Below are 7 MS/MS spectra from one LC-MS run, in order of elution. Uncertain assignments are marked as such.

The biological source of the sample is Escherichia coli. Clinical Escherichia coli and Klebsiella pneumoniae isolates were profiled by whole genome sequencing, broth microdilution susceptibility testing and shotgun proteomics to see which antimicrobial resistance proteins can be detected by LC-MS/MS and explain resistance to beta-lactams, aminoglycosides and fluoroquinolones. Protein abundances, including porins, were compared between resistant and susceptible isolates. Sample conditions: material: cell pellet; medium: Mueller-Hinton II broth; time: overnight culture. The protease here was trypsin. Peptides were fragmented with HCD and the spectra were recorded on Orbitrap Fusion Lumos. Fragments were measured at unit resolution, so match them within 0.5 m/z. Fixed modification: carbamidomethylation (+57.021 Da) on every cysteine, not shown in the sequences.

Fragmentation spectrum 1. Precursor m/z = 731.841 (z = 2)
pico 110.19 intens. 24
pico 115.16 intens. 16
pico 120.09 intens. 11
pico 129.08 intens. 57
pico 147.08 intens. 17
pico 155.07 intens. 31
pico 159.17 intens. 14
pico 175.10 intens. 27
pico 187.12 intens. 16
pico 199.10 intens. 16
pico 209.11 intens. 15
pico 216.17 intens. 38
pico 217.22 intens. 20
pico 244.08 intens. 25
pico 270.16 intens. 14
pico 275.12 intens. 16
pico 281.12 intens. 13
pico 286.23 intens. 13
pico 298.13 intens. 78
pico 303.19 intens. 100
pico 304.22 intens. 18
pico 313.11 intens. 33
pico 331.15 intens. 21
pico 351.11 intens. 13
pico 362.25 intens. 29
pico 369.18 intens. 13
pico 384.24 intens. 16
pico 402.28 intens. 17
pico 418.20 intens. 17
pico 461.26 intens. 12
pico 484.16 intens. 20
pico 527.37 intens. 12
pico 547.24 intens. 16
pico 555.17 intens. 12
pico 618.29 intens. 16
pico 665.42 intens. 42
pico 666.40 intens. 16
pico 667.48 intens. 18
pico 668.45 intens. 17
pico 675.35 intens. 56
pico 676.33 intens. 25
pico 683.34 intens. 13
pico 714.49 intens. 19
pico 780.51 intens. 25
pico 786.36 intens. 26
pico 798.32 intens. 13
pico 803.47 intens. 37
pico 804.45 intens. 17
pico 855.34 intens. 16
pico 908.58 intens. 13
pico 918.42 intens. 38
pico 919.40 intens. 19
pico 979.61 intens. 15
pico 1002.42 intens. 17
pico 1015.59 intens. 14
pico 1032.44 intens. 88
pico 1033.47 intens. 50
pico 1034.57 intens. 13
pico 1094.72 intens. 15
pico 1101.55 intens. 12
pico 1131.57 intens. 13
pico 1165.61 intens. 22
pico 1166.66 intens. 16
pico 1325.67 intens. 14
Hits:
1. HCADAGAN[Deamidated]GFVSKK (prob. 99%)
Chemical formula: C61H95N19O21S
Explained intensity: 34%
Matched peaks:
b_2	298.13
y_1-H2O	129.08
y_6	665.42
y_3	362.25
y_7	780.51
y_12	1165.61
b_4	484.16
b_10	1002.42
y_1	147.08
y_2	275.12
y_6 13C	666.40
y_12 13C	1166.66
b_9	855.34
y_10	979.61
a_2	270.16
y_13	1325.67
b_3-H2O	351.11
b_3	369.18
b_7	683.34
y_9	908.58
b_8	798.32
b_11	1101.55
b_5	555.17
y_4	461.26
immonium F	120.09

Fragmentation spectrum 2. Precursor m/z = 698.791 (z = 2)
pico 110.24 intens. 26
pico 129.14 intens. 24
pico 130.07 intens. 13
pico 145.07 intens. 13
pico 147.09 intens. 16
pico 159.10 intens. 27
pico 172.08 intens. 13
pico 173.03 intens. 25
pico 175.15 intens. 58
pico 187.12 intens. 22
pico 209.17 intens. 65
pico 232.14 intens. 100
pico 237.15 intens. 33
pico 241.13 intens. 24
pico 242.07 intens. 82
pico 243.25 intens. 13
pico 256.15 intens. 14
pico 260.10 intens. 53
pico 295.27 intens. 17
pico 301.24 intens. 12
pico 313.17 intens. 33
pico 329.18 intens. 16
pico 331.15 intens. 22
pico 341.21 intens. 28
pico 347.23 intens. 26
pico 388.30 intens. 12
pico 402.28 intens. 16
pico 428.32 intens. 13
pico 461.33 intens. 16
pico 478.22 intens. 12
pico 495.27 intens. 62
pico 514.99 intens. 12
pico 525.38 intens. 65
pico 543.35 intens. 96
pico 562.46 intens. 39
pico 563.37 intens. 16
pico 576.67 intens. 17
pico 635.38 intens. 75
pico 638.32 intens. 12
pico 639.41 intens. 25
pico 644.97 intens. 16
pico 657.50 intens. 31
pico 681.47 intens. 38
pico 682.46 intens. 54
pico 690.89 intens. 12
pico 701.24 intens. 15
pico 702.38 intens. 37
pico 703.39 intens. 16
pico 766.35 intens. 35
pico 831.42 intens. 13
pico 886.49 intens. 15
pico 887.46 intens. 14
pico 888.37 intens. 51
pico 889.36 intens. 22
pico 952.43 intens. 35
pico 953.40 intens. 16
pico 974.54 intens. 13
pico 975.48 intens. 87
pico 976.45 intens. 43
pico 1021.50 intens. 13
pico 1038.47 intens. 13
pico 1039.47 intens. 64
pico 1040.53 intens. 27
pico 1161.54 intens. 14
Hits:
1. NGSVSGEGM[Oxidation]TNN[Deamidated]GR (prob. 98%)
Chemical formula: C51H85N19O25S
Explained intensity: 31%
Matched peaks:
y_2	232.14
b_3-NH3	242.07
y_10	1039.47
y_1	175.15
y_5	562.46
y_9	952.43
y_7	766.35
b_4-NH3	341.21
y_10 13C	1040.53
y_3	347.23
b_3-H2O	241.13
y_9 13C	953.40
y_4	461.33
y_3-H2O	329.18
y_5 13C	563.37
b_5-NH3	428.32
b_2	172.08

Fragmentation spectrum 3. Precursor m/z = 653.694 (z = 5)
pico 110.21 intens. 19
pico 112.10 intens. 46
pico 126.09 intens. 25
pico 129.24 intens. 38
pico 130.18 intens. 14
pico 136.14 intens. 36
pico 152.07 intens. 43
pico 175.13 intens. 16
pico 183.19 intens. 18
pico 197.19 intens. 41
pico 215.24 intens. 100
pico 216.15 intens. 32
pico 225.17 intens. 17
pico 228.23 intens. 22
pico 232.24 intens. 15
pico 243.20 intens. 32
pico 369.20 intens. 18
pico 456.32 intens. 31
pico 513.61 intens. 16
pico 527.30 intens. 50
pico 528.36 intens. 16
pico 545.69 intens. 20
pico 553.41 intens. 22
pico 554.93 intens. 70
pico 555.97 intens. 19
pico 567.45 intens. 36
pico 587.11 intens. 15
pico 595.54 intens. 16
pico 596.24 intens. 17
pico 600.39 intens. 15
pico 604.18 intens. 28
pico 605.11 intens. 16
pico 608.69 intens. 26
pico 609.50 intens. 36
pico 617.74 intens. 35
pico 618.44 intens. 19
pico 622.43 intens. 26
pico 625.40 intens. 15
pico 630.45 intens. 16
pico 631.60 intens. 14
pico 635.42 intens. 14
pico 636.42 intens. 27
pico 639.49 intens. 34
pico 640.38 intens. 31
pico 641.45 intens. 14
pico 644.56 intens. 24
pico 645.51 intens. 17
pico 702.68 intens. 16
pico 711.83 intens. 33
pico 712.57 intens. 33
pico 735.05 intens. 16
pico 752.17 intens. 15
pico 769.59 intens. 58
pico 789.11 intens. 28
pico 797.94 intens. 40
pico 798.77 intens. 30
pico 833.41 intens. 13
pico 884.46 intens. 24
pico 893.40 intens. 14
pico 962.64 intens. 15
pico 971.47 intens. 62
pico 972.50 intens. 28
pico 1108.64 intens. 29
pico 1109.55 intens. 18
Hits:
1. EILNTDSMHYHGSNAGN[Deamidated]GGTVHSDEIASHGR (prob. 95%)
Chemical formula: C133H202N44O51S
Explained intensity: 47%
Matched peaks:
a_2	215.24
y_10²⁺	554.93
y_9	971.47
y_15²⁺ or y_7	769.59
y_5	527.30
y_16²⁺	797.94
immonium Y	136.14
b_2	243.20
y_6	640.38
y_4	456.32
y_10	1108.64
y_9 13C	972.50
y_6-H2O	622.43
y_8	884.46
b_5-H2O	553.41
immonium H	110.21
y_10 13C	1109.55
y_3	369.20
b_2-H2O	225.17
y_5 13C	528.36
y_1	175.13
y_15³⁺	513.61
y_2	232.24
y_20²⁺	962.64
y_6 13C	641.45
y_17²⁺	833.41

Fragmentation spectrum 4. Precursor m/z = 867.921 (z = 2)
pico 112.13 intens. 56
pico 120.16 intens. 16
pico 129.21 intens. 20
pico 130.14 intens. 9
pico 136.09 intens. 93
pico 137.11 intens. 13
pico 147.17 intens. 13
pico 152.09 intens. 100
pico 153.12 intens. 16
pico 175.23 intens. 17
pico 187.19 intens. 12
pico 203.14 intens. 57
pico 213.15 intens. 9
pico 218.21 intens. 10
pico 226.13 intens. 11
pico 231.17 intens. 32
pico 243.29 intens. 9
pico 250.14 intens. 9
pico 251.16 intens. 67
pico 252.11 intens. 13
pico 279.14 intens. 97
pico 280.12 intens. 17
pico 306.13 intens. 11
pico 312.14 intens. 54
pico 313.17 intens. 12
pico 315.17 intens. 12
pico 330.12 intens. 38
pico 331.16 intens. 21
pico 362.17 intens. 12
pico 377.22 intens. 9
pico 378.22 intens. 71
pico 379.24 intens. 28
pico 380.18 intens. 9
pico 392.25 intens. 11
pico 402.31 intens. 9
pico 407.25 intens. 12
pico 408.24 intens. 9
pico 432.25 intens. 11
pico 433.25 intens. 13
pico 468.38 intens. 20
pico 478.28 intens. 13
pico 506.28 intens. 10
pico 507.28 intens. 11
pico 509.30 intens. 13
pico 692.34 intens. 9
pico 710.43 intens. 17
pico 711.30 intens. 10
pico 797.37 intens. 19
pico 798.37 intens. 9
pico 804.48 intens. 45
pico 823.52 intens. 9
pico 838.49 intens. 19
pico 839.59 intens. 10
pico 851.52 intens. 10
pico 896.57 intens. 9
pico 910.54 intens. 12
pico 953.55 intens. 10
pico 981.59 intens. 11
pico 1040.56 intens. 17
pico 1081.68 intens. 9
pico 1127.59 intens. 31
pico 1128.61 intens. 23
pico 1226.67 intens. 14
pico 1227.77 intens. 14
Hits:
1. FMVMVSSN[Deamidated]GGQQHIAK (prob. 90%)
Chemical formula: C74H119N21O23S2
Explained intensity: 31%
Matched peaks:
b_2	279.14
b_3	378.22
a_2	251.16
y_11	1127.59
y_11 13C	1128.61
y_1-H2O	129.21
y_4	468.38
y_8	838.49
y_10	1040.56
y_12	1226.67
b_4	509.30
y_1	147.17
y_8 13C	839.59
y_2	218.21
y_9	953.55

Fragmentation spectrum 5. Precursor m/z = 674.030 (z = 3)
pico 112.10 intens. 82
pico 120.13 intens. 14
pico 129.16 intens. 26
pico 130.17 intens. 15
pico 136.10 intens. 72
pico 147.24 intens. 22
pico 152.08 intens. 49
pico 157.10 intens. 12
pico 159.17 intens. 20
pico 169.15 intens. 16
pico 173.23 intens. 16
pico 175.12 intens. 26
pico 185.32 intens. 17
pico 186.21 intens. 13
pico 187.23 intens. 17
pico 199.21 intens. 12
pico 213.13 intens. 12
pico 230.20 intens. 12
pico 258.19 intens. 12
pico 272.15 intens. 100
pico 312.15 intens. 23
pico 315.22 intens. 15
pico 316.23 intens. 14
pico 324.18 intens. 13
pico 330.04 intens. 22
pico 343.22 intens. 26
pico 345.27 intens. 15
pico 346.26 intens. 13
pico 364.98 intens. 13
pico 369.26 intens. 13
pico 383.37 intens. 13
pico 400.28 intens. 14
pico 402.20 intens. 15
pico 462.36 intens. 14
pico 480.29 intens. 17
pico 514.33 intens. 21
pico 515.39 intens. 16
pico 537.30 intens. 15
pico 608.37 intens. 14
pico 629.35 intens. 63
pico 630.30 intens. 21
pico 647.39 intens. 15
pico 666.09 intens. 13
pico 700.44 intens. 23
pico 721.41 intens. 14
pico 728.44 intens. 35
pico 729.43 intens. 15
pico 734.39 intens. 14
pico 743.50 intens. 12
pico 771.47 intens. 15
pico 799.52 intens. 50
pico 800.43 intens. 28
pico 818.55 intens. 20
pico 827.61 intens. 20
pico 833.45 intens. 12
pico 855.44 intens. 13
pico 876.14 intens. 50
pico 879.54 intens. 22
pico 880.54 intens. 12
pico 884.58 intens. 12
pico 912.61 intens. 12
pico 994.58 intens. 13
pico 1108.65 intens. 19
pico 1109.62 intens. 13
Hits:
1. RNMINVALNN[Deamidated]GTLQHPVK (prob. 85%)
Chemical formula: C86H146N28O26S
Explained intensity: 43%
Matched peaks:
b_2²⁺	136.10
b_5	629.35
b_7	799.52
b_6	728.44
b_7 13C	800.43
a_1 or y_1-H2O	129.16
y_3	343.22
a_6	700.44
y_8	879.54
y_1	147.24
b_5 13C	630.30
y_10	1108.65
y_4	480.29
b_6 13C	729.43
b_5²⁺	315.22
b_3	402.20
b_7²⁺	400.28
y_6	721.41
y_5	608.37
y_4-H2O	462.36
y_10 13C	1109.62
b_6²⁺	364.98
y_9	994.58
b_8	912.61
b_4²⁺	258.19
a_8	884.58
y_8 13C	880.54

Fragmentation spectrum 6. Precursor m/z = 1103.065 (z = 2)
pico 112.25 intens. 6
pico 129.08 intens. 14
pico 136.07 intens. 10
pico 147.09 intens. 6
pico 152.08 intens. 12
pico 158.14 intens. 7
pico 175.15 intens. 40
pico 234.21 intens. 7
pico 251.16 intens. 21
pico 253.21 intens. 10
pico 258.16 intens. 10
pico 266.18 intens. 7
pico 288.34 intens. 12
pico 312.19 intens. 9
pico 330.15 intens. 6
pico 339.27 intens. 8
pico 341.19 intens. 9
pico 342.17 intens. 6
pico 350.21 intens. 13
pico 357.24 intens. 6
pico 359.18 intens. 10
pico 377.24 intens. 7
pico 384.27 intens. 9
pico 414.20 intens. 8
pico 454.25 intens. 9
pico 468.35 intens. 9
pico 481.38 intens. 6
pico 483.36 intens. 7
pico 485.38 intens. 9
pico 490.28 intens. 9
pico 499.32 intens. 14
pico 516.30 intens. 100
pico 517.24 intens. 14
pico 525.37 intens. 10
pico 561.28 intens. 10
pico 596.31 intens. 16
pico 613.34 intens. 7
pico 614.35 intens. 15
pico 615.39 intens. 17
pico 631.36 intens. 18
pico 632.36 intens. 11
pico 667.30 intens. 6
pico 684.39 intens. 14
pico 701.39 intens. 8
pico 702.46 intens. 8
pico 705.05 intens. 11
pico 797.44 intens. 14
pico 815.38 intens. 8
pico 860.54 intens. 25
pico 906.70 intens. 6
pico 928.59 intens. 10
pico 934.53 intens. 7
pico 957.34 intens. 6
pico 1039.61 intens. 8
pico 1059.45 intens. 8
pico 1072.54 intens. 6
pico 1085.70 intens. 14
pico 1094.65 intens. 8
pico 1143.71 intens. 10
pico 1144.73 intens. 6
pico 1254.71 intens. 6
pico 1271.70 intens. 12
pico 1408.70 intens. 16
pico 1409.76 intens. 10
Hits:
1. KAAIDNAIHQAQELAN[Deamidated]GFHR (prob. 95%)
Chemical formula: C95H149N31O30
Explained intensity: 52%
Matched peaks:
y_4	516.30
y_1	175.15
y_5	631.36
y_12	1408.70
b_6-NH3	596.31
y_5-NH3	614.35
b_5	499.32
y_4 13C	517.24
b_8	797.44
b_7	684.39
y_11	1271.70
y_12²⁺	705.05
y_12 13C	1409.76
b_3-H2O	253.21
y_10	1143.71
y_2	312.19
b_4	384.27
y_6	702.46
y_7	815.38
y_1-NH3	158.14
b_9	934.53
b_5-H2O	481.38
y_9	1072.54
y_10 13C	1144.73
y_11-NH3	1254.71
b_7-NH3	667.30

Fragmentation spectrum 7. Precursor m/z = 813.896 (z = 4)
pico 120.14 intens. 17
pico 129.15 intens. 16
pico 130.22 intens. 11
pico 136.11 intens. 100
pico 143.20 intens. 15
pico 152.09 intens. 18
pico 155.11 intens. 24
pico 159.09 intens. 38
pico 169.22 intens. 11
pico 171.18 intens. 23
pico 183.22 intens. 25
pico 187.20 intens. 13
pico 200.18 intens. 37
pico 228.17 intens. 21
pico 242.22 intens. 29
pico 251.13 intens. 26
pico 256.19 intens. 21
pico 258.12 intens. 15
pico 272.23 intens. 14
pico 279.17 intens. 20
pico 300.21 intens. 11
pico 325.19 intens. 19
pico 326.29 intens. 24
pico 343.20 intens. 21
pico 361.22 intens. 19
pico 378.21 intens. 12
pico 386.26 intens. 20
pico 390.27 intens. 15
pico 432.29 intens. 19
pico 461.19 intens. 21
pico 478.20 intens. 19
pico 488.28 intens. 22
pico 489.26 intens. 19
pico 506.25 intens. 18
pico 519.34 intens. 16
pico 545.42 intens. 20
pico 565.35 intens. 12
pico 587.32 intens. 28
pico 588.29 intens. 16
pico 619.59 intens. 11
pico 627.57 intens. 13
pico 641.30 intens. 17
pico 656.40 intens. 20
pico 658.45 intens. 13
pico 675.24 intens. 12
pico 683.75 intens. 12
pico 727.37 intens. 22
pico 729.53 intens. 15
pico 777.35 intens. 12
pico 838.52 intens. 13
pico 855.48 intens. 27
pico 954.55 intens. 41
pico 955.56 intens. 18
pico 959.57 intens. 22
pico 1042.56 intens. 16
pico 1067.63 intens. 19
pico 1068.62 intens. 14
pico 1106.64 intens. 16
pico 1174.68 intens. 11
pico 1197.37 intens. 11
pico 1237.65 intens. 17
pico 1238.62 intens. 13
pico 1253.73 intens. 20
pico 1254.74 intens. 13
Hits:
1. QVDYVPGTPCKPDQQN[Deamidated]GIWIVQAHEWGK with an M+1 precursor (prob. 80%)
Matched peaks:
immonium Y	136.11
y_8	954.55
immonium W	159.09
a_2	200.18
b_5-H2O	587.32
y_7	855.48
y_6	727.37
b_4-H2O	488.28
b_3	343.20
b_2	228.17
y_5	656.40
y_10	1253.73
y_9	1067.63
b_3-H2O	325.19
b_4	506.25
y_4	519.34
y_1-H2O	129.15
y_3	390.27
b_13²⁺	729.53
y_9 13C	1068.62
y_2-NH3	187.20
y_10 13C	1254.74
y_10²⁺	627.57